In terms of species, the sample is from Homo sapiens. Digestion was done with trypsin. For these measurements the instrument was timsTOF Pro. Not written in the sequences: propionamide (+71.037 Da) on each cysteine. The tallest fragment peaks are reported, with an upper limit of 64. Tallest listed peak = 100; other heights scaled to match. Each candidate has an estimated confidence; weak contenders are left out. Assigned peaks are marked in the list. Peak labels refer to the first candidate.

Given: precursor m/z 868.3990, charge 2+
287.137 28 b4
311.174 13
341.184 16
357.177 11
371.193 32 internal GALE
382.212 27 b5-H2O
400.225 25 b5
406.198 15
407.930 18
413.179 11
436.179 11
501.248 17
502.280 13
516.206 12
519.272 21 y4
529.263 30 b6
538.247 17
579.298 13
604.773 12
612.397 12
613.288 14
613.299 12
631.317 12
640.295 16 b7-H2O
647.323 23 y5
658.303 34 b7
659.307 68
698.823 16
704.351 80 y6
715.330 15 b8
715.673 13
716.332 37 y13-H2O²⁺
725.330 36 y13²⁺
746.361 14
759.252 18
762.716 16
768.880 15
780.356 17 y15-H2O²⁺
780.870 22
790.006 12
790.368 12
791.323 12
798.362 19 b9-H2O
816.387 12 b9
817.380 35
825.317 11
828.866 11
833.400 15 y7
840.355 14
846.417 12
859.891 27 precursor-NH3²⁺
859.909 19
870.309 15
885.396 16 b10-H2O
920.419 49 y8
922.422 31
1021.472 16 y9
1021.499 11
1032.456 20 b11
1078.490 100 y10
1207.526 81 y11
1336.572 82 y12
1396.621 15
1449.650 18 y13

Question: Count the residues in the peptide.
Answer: It contains 17 residues.

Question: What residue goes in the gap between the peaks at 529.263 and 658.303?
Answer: The residue matching the gap of 129.040 is glutamate (E), residue mass 129.043.

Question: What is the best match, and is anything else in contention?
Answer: SAGALEEGTSEGQLCGR (prob. 99%)

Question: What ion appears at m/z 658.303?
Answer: m/z 658.303 = b7; the first 7 residues (SAGALEE), charge 1+.

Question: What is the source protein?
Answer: Armadillo repeat-containing protein 10 (ARMC10, Q8N2F6), residues 45 to 61.